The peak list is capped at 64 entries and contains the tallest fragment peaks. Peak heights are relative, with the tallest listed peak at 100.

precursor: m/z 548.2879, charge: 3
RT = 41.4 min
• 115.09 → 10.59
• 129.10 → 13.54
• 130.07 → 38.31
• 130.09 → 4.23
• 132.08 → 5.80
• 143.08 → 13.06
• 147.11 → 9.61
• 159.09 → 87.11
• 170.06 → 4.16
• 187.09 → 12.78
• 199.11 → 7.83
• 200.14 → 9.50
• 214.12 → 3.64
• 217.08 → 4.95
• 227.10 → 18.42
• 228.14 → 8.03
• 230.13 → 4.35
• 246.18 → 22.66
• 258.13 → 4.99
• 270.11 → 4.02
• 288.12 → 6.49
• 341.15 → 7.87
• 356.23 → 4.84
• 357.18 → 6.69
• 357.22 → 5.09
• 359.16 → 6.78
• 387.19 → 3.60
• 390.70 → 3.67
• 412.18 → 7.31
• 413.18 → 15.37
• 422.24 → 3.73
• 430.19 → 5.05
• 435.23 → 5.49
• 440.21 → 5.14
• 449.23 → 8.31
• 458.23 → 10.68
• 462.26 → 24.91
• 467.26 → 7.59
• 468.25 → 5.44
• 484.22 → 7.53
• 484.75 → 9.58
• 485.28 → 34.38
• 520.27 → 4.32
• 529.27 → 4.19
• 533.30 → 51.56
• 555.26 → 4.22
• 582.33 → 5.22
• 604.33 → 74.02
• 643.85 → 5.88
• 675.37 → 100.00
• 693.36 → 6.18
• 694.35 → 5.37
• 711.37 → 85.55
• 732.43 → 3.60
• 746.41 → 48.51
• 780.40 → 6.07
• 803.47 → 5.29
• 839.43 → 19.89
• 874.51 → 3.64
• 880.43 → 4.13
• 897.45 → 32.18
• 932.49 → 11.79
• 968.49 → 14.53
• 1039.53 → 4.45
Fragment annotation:
  115.09 internal AA-CO
  129.10 y1-H2O
  130.09 y1-NH3
  143.08 internal AA
  147.11 y1
  159.09 W immonium
  199.11 internal EP-CO
  200.14 internal NL-CO
  214.12 internal AAA
  217.08 internal SE
  227.10 internal EP
  228.14 internal NL
  230.13 internal WA-CO
  246.18 y2
  258.13 internal WA
  270.11 internal ASE-H2O
  288.12 internal ASE
  356.23 b3
  357.18 internal NLE
  357.22 y3-H2O
  359.16 internal AASE
  387.19 internal ASEV
  413.18 internal PEW
  449.23 b7(2+)
  458.23 y9-NH3(2+)
  462.26 y4
  467.26 b4-H2O
  468.25 b4-NH3
  484.22 internal PEWA
  484.75 b8(2+)
  485.28 b4
  520.27 b9(2+)
  533.30 y5
  555.26 internal PEWAA
  582.33 b5
  604.33 y6
  675.37 y7
  693.36 b6-H2O
  694.35 b6-NH3
  711.37 b6
  746.41 y8
  880.43 b7-NH3
  897.45 b7
  932.49 y9
  968.49 b8
  1039.53 b9
Proposed sequence: KNLEPEWAAAASEVK
ID confidence: confident, 99%
Chemical formula: C73H115N19O24
Monoisotopic mass: 1641.8362 Da
Share of listed intensity explained: 85%
From protein: Protein disulfide-isomerase A6 (PDIA6, Q15084)
Position in protein: 194-208
Species: Homo sapiens
Precursor neutral mass: 1641.842 Da

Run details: Organism of origin: Homo sapiens. Tandem mass spectra were obtained by HCD.